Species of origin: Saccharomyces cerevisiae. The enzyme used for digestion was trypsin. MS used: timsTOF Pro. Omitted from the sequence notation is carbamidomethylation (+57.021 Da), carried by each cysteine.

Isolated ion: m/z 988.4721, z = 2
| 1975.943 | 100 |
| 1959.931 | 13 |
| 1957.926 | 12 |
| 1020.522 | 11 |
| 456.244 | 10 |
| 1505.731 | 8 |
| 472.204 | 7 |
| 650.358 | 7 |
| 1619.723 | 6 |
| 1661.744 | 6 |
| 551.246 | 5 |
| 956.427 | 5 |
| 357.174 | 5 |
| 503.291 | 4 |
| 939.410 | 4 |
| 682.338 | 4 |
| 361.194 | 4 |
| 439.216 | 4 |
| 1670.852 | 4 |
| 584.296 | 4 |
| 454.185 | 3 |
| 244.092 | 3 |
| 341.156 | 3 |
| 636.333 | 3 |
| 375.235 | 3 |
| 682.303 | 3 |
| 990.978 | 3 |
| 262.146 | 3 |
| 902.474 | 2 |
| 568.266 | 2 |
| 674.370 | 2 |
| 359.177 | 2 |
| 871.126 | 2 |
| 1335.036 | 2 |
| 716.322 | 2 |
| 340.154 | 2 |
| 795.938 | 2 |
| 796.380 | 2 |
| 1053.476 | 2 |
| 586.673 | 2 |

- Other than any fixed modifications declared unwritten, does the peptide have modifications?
  The answer is no.

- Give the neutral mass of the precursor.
  (m/z − 1.00728) × 2 = 1974.930 Da.

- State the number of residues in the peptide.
  16 residues in total.

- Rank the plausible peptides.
  QDLVQDQEPSWFQLSR (99%)

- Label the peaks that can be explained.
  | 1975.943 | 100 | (precursor)
| 1959.931 | 13 | (unassigned)
| 1957.926 | 12 | (unassigned)
| 1020.522 | 11 | (y(8))
| 456.244 | 10 | (b(4))
| 1505.731 | 8 | (unassigned)
| 472.204 | 7 | (unassigned)
| 650.358 | 7 | (y(5))
| 1619.723 | 6 | (unassigned)
| 1661.744 | 6 | (unassigned)
| 551.246 | 5 | (unassigned)
| 956.427 | 5 | (b(8))
| 357.174 | 5 | (b(3))
| 503.291 | 4 | (y(4))
| 939.410 | 4 | (b(8)-17)
| 682.338 | 4 | (unassigned)
| 361.194 | 4 | (unassigned)
| 439.216 | 4 | (b(4)-17)
| 1670.852 | 4 | (unassigned)
| 584.296 | 4 | (b(5))
| 454.185 | 3 | (unassigned)
| 244.092 | 3 | (b(2))
| 341.156 | 3 | (unassigned)
| 636.333 | 3 | (unassigned)
| 375.235 | 3 | (y(3))
| 682.303 | 3 | (b(6)-17)
| 990.978 | 3 | (unassigned)
| 262.146 | 3 | (y(2))
| 902.474 | 2 | (unassigned)
| 568.266 | 2 | (unassigned)
| 674.370 | 2 | (unassigned)
| 359.177 | 2 | (unassigned)
| 871.126 | 2 | (unassigned)
| 1335.036 | 2 | (unassigned)
| 716.322 | 2 | (unassigned)
| 340.154 | 2 | (b(3)-17)
| 795.938 | 2 | (unassigned)
| 796.380 | 2 | (unassigned)
| 1053.476 | 2 | (b(9))
| 586.673 | 2 | (unassigned)

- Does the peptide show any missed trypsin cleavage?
  None present.

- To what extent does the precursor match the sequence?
  Using the theoretical m/z of 988.4791, one obtains an error of -7.0 ppm.